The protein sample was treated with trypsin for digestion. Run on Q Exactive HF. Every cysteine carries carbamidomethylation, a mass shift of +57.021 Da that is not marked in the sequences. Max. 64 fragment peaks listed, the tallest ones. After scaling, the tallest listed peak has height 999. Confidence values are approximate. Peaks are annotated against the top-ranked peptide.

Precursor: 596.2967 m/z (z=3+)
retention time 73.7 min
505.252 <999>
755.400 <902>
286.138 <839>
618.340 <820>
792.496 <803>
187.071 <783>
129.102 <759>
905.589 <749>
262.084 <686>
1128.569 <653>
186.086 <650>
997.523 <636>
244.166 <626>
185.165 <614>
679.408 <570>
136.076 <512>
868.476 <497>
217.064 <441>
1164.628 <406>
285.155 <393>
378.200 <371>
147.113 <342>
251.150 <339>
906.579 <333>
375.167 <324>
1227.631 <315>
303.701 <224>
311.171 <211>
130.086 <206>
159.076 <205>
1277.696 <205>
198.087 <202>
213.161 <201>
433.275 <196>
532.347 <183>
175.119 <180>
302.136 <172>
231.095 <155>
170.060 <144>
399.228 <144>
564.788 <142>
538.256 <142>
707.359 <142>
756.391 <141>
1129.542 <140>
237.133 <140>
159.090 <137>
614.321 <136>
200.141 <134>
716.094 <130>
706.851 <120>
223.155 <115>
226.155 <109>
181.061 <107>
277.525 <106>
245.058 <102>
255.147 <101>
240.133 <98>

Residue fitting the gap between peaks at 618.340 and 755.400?
They sit 137.060 apart, and that matches histidine (H) (residue mass 137.059).

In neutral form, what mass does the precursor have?
1785.868 Da, from (m/z − 1.00728) × 3.

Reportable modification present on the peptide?
Reportable modification: yes; oxidation on M1.

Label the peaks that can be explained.
mz,ion
175.119,y1 +R
505.252,y5
618.340,y6 +L
755.400,y7 +H
378.200,y7 2+
868.476,y8 +L
997.523,y9 +E
1128.569,y10 +M
564.788,y10 2+
1227.631,y11 +V
614.321,y11 2+
706.851,y13 2+ +GQ
262.084,b2 +M[Oxidation]N
375.167,b3 +I
198.087,b2-CH4SO
245.058,b2-NH3
311.171,b3-CH4SO
285.155,internal NIG
707.359,y13 2+ 13C

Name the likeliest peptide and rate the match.
1. M[Oxidation]NIGQVMELHLGMAAR | 0.99

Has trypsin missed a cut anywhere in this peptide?
None present.

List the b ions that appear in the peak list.
b2 and b3.

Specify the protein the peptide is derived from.
DNA-directed RNA polymerase subunit beta (rpoB, Q8DS46), residues 962 to 977.

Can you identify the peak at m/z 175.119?
What appears at m/z 175.119 is y1, namely the last residue (R), charge 1+.